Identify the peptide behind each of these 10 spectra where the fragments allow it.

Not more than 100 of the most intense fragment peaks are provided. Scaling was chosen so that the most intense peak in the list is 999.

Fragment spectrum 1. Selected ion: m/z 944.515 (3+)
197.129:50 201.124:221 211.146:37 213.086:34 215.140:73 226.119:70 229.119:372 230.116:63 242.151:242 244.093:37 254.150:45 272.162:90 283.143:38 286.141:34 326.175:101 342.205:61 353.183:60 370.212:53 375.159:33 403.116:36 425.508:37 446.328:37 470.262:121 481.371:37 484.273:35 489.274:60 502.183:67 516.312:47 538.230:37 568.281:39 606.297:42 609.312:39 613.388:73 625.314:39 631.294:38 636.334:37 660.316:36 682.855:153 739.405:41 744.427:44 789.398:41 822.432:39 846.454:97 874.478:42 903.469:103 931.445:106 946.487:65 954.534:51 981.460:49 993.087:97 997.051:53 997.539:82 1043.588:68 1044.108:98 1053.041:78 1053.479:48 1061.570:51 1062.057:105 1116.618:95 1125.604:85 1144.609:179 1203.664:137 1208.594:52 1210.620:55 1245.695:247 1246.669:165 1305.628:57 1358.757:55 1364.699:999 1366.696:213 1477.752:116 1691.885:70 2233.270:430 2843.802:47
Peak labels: y11 = 1364.699 | b2 = 229.119 | y21^2 = 1245.695 | internal IQ = 242.151 | a2 = 201.124 | y11^2 = 682.855 | b4 = 470.262 | y12 = 1477.752 | y7 = 903.469 | y14^2 = 846.454 | internal TI = 215.140 | y14 = 1691.885 | b3 = 342.205 | y4 = 489.274 | y9 = 1210.620 | internal QLQ = 370.212 | y17^2 = 997.051 | internal TI-18 = 197.129 | y12^2 = 739.405 | y10-18^2 = 625.314 | b7-17 = 822.432 | internal LP = 211.146
Suggested sequence: VEIQLQQSTITLLPGH(+57.02)IWEVQVDK
Confidence in the match: outside chance, 35%
Not ruled out: something unlisted - favoured, 65%

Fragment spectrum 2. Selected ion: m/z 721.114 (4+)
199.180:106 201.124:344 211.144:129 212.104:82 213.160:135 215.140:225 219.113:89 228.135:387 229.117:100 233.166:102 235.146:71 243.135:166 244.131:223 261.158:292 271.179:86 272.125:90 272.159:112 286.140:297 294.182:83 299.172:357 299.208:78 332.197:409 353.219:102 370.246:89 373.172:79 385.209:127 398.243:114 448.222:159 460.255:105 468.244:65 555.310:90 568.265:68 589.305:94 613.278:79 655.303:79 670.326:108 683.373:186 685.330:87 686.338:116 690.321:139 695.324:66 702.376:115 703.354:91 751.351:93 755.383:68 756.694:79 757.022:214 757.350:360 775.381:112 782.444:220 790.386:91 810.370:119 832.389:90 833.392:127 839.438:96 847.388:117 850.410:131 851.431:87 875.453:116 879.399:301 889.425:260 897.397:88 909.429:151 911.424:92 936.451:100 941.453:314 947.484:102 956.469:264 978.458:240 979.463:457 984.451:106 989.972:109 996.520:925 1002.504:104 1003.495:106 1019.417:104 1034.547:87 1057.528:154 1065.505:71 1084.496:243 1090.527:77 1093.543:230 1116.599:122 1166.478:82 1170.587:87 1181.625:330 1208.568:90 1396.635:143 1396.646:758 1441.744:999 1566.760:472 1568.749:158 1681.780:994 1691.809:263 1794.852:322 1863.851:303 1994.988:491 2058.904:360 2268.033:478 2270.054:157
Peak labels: b3 = 228.135 | b4 = 299.172 | y17-18^2 = 941.453 | y5-18^2 = 286.140 | y2 = 261.158 | y2-17 = 244.131 | b9 = 782.444 | b8 = 683.373 | y12-18 = 1396.635 | y6 = 702.376 | b5 = 398.243 | y4 = 460.255 | y8-17 = 936.451 | y7 = 839.438 | y5 = 589.305 | y13^2 = 751.351 | y27^4 = 703.354 | a5 = 370.246 | a4 = 271.179 | b22^2 = 1090.527 | y8-18^2 = 468.244
Suggested sequence: AGVAVGDLVLSIDGISTDGM(+57.02)NHLEAQNK
Confidence in the match: outside chance, 20%
Not ruled out: AGVAVGDLVLSIDGISTD(+57.02)GMNHLEAQNK - outside chance, 15%; something unlisted - favoured, 65%
Localization is not certain.

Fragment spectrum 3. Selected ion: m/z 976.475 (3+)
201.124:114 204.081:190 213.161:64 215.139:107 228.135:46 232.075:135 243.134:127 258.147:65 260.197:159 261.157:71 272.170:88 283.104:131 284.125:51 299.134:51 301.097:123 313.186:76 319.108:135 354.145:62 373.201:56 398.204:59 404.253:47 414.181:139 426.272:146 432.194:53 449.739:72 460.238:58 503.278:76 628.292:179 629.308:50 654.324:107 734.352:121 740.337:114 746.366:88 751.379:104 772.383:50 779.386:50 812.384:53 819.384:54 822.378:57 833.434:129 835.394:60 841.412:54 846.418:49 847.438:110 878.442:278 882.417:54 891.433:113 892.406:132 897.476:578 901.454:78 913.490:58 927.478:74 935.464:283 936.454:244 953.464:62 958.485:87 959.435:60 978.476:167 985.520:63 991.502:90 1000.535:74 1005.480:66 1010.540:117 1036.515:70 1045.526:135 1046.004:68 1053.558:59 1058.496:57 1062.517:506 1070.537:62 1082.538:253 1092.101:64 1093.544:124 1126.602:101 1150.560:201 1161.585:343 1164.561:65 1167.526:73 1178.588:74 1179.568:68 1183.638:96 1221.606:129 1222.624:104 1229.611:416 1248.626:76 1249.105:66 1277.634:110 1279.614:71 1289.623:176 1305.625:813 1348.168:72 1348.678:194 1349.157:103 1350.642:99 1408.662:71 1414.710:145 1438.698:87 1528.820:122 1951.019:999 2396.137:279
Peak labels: y11 = 1229.611 | y9 = 935.464 | y22 = 2396.137 | y8 = 878.442 | y10 = 1082.538 | y25^2 isotope = 1348.678 | a2 = 204.081 | y2 = 260.197 | b4-18 = 414.181 | b3 = 319.108 | b2 = 232.075 | b3-18 = 301.097 | b11-18 = 1222.624 | y25^2 = 1348.168 | b12-18 = 1279.614 | y16-17^2 = 835.394 | b4 = 432.194
Suggested sequence: C(+57.02)ASLVC(+57.02)VLLSHGDEGVFFGTDTSVDLK picked at isotope +1
Confidence in the match: probable, 90%
Not ruled out: none in contention
From protein: Caspase-3a isoform X1 (casp3a, A0AC58JMR0)
Protein's organism: Danio rerio
Residues the ladder does not order: C1-A2, C6-V16, T20-D25, L26-K27

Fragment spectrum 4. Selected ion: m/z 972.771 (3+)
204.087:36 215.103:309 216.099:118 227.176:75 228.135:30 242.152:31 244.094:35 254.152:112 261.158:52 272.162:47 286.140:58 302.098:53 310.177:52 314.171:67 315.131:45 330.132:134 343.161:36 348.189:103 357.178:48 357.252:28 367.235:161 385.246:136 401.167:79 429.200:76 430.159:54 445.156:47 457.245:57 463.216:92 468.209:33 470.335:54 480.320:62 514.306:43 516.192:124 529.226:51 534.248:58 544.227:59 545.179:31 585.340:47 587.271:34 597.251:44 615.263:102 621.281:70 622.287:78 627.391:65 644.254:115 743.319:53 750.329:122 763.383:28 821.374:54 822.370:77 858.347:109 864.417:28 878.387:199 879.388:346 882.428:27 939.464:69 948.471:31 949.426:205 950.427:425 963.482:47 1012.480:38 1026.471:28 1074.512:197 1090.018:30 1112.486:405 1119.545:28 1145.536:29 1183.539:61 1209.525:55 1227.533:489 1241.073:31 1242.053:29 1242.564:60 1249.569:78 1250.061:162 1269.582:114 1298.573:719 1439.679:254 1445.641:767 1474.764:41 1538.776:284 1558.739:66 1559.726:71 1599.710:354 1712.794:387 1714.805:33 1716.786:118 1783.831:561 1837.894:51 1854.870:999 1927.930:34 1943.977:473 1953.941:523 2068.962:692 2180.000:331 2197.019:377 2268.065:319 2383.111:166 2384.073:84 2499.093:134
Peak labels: b2 = 215.103 | b8 = 858.347 | b6 = 615.263 | b4 = 429.200 | y7 = 939.464 | b3 = 314.171 | b5 = 544.227 | y3 = 457.245 | b7 = 743.319 | y2 = 310.177 | b6-18 = 597.251 | a6 = 587.271
Suggested sequence: VDVDDAQDVAALC(+57.02)GISC(+57.02)M(+57.02)PTFHFYK
Confidence in the match: outside chance, 35%
Not ruled out: something unlisted - favoured, 65%

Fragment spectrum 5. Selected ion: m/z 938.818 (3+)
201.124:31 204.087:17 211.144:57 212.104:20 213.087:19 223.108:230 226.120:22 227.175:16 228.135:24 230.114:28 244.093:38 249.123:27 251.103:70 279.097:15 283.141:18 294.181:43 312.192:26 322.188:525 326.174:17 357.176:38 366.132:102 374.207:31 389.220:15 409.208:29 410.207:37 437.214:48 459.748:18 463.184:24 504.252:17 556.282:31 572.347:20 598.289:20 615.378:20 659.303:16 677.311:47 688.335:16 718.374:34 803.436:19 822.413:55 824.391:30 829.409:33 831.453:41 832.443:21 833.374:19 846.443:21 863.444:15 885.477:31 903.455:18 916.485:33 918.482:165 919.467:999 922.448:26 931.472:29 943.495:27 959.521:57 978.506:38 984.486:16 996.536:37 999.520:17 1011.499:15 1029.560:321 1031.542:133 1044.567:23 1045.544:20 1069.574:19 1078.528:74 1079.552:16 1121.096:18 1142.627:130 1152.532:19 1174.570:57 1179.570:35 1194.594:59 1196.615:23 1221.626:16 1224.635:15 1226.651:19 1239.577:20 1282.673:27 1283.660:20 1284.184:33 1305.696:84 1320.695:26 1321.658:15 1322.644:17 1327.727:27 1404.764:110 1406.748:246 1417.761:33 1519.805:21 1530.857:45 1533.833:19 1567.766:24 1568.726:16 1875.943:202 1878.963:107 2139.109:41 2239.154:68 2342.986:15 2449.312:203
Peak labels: y8 = 919.467 | y2 = 322.188 | a2 = 223.108 | y21 = 2449.312 | b16-17 = 1878.963 | b3 = 366.132 | b2 = 251.103 | y19 = 2239.154 | internal PL = 211.144 | y7 = 822.413 | y3 = 437.214 | b6 = 677.311 | internal PLT-18 = 294.181 | internal PIY = 374.207 | internal TV = 201.124 | b7 = 824.391 | internal QT = 230.114 | internal TF = 249.123 | y22^2 = 1282.673 | internal PLT = 312.192 | b4 = 463.184 | internal QT-18 = 212.104 | internal PLTFI = 572.347 | internal PGQTVN(+0.98) = 598.289 | internal DP = 213.087 | y18^2 = 1069.574 | y13 = 1533.833 | internal PGQ = 283.141 | internal DPL = 326.174 | b6-18 = 659.303 | internal YD = 279.097 | internal FIQ = 389.220
Suggested sequence: SYDPLTFIQTDKPIYIPGQTVN(+0.98)FR
Confidence in the match: probable, 90%
Not ruled out: none in contention
From protein: Alpha-2-macroglobulin (a2m2h, A0A8M1QLT2)
Protein's organism: Danio rerio
Residues the ladder does not order: S1-Y2, I8-D11, K12-I16, G18-V21, F23-R24

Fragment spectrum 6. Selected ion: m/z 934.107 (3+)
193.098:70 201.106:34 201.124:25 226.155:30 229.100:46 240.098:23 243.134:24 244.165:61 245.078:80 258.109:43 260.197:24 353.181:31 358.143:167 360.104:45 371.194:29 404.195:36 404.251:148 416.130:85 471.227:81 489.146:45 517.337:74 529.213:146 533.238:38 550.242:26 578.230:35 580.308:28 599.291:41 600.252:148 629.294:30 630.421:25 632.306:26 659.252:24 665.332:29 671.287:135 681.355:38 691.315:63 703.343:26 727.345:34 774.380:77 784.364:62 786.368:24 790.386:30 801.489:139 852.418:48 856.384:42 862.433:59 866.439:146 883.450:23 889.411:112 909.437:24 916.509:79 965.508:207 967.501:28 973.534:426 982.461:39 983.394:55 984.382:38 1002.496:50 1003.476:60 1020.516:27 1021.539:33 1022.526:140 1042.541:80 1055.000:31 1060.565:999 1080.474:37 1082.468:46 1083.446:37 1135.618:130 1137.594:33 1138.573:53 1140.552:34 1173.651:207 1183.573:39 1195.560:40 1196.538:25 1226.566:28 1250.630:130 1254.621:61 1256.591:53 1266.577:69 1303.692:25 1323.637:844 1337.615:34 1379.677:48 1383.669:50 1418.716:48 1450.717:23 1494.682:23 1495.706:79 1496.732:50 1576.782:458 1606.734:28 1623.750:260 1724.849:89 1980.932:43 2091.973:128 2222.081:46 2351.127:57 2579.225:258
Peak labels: y12 = 1323.637 | y15 = 1576.782 | y23 = 2579.225 | internal PME = 358.143 | y19-17 = 2091.973 | y8 = 889.411 | internal PMEI = 471.227 | y7 = 774.380 | a2 = 193.098 | b6 = 691.315 | y2 = 244.165 | y16^2 = 862.433 | y21 = 2351.127 | y9 = 1002.496 | y20 = 2222.081 | internal DAA = 258.109 | y18 = 1980.932 | y18-17^2 = 982.461 | y4 = 533.238 | y3 = 404.195 | b5 = 578.230 | internal PMEIQQ = 727.345 | y19^2 = 1055.000 | internal EIQ-18 = 353.181 | y2-18 = 226.155 | internal EIQ = 371.194 | y11 = 1226.566 | y5 = 632.306 | y6 = 703.343
Suggested sequence: GYPMEIQQEFPGVPSHLDAAVEC(+57.02)PK picked at isotope +1
Confidence in the match: secure, 99%
Not ruled out: none in contention
From protein: Hemopexin (hpxb, A0A8M2BKS1)
Protein's organism: Danio rerio
Residues the ladder does not order: G1-Y2, P3-M4, Q8-E9, P11-V13, S15-H16, P24-K25

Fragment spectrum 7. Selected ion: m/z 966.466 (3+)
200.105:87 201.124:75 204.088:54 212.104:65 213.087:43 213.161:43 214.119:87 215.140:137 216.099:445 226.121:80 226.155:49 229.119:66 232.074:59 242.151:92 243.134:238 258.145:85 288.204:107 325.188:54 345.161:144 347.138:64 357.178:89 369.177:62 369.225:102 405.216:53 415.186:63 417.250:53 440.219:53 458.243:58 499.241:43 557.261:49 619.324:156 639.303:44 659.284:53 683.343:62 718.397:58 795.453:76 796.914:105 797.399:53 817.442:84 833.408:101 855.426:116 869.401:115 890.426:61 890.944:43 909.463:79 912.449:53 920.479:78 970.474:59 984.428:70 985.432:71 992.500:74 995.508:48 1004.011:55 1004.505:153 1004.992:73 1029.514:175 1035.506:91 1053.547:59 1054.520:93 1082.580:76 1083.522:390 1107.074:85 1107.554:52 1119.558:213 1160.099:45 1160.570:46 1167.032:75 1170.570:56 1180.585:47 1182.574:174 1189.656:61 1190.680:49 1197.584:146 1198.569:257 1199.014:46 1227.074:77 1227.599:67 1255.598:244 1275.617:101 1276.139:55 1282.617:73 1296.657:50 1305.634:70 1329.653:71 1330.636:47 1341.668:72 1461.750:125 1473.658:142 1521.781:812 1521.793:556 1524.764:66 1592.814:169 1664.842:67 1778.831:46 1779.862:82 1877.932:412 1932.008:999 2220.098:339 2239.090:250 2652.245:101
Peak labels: y13 = 1521.781 | b2 = 216.099 | y17 = 1877.932 | y20 = 2220.098 | y14 = 1592.814 | y5 = 619.324 | y18^2 isotope = 1004.505 | y10 = 1197.584 | y2 = 288.204 | y14^2 = 796.914 | y24^2 = 1275.617 | internal VDAA = 357.178 | y9 = 1082.580 | b3 = 347.138 | internal EVDA = 415.186 | y19^2 = 1053.547 | y6 = 718.397 | y18^2 = 1004.011 | internal PQV = 325.188 | b7-18 = 659.284 | y3 = 417.250 | y11 = 1296.657 | y18-17^2 = 995.508 | y10-17 = 1180.585 | y21^2 = 1160.099
Suggested sequence: SQMSGSVNVEVDAAPQVDLNHVMAEIR picked at isotope +1
Confidence in the match: favoured, 70%
Not ruled out: SQMSGSVN(+0.98)VEVDAAPQVDLNHVMAEIR - outside chance, 15%; something unlisted - outside chance, 15%
A deamidated peptide is hard to tell from a heavier isotope of the unmodified one.
From protein: Keratin 15 (krt15, B0UYS0)
Protein's organism: Danio rerio

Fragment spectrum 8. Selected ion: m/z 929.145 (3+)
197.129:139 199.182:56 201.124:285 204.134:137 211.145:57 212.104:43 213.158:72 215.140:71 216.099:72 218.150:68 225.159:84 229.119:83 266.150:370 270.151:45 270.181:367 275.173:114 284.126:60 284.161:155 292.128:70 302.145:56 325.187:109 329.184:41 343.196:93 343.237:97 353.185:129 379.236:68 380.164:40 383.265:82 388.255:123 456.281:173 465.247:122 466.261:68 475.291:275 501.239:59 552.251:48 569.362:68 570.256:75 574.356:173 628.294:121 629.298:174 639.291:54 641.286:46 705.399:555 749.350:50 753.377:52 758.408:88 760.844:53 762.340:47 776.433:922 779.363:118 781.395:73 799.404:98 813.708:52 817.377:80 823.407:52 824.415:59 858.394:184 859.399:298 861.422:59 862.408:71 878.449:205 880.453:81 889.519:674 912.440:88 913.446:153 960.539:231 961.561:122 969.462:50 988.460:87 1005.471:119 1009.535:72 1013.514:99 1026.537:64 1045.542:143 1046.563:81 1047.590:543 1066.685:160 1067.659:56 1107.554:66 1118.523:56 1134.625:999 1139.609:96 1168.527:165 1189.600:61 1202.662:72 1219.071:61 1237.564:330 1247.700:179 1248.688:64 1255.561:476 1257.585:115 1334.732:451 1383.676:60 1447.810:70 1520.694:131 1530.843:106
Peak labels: y12 = 1134.625 | y8 = 776.433 | y9 = 889.519 | y7 = 705.399 | y11 = 1047.590 | b13 = 1255.561 | y14 = 1334.732 | internal SPV-18 = 266.150 | b13-18 = 1237.564 | b2 = 201.124 | y5 = 475.291 | y10 = 960.539 | b10 = 858.394 | y13 = 1247.700 | y6 = 574.356 | b12 = 1168.527 | internal SPV = 284.161 | internal PV = 197.129 | b16-18 = 1520.694 | y4 = 388.255 | b11 = 1005.471 | y3 = 275.173 | y16 = 1530.843 | internal SALA = 343.196 | b7-18 = 570.256 | internal ASG = 216.099 | y2 = 218.150 | b6 = 501.239 | internal SLGA = 329.184
Suggested sequence: ISGGN(+0.98)ASGNVFYSPVSISSALAMVSLGAK
Confidence in the match: probable, 85%
Not ruled out: ISGGNASGN(+0.98)VFYSPVSISSALAMVSLGAK - outside chance, 5%
Localization is not certain.
Residues the ladder does not order: I1-S2, G3-A6, S7-V10, P14-V15, A28-K29

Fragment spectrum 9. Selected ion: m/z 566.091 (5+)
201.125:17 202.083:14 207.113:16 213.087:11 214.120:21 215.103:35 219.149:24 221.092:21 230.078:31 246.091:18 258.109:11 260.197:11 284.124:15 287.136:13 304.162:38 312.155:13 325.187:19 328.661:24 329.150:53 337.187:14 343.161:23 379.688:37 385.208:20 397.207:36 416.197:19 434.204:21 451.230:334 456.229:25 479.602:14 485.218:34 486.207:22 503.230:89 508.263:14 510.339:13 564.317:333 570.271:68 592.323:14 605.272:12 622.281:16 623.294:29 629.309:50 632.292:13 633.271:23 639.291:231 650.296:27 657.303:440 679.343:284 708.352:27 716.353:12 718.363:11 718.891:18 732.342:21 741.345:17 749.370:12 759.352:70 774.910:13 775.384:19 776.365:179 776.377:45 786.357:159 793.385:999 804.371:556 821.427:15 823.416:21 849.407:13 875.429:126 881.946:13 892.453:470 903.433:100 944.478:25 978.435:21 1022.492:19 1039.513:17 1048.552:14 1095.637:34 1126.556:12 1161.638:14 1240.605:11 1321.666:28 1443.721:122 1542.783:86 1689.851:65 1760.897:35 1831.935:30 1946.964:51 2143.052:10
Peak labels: y11 = 1443.721 | y12 = 1542.783 | y13 = 1689.851 | y16 = 1946.964 | b2 = 215.103 | y14 = 1760.897 | y15 = 1831.935 | b4 = 385.208 | y4 = 510.339 | y2 = 260.197 | y18 = 2143.052
Suggested sequence: DVLGIEGPVDAAFVC(+57.02)EDH(+57.02)HVVHIIK
Confidence in the match: outside chance, 15%
Not ruled out: DVLGIEGPVDAAFVC(+57.02)EDHH(+57.02)VVHIIK - outside chance, 15%; DVLGIEGPVDAAFVC(+57.02)ED(+57.02)HHVVHIIK - outside chance, 5%; DVLGIEGPVDAAFVC(+57.02)E(+57.02)DHHVVHIIK - outside chance, 5%; something unlisted - uncertain, 60%
Localization is not certain.

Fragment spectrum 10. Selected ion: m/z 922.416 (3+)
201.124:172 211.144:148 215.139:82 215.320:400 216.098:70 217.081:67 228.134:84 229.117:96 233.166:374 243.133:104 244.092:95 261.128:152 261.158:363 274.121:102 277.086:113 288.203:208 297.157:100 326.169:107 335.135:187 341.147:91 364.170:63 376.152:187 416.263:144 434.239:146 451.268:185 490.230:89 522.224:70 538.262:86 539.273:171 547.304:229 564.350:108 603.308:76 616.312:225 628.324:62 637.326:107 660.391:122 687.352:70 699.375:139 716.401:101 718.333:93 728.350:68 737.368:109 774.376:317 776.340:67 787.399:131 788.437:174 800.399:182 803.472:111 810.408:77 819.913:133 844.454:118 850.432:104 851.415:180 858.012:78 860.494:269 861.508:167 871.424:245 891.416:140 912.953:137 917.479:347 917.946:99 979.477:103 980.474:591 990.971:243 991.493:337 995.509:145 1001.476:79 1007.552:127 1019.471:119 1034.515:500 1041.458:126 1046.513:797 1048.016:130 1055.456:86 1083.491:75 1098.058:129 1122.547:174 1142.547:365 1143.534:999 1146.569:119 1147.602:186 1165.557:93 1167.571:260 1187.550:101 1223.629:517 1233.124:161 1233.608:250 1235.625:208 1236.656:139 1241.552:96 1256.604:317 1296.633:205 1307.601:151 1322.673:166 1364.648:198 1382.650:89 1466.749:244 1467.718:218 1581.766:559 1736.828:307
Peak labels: y8 = 1046.513 | y7 = 917.479 | y4 = 547.304 | y2 = 288.203 | y11 = 1364.648 | b3 = 335.135 | y6 = 788.437 | y10 = 1307.601 | y3 = 416.263 | b9 = 1041.458 | y5 = 660.391
Suggested sequence: YGNMLNGYQMQVGNM(+15.99)EEQLMQLR picked at isotope +2
Confidence in the match: uncertain, 55%
Not ruled out: YGNMLN(+0.98)GYQMQVGNM(+15.99)EEQLMQLR picked at isotope +1 - outside chance, 20%; YGNMLNGYQMQ(+0.98)VGNM(+15.99)EEQLMQLR picked at isotope +1 - outside chance, 5%; something unlisted - outside chance, 20%
A deamidated peptide is hard to tell from a heavier isotope of the unmodified one.
From protein: Keratin 91 (krt91, Q6DHB6)
Protein's organism: Danio rerio

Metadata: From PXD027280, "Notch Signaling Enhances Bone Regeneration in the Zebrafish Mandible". The sample is from Danio rerio. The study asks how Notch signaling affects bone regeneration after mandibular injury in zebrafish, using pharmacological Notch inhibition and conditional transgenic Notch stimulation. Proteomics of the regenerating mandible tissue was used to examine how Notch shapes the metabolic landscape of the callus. Proteins were digested with trypsin. Recorded on Q Exactive HF. The software merged each recognised isotope cluster into one peak at charge 1.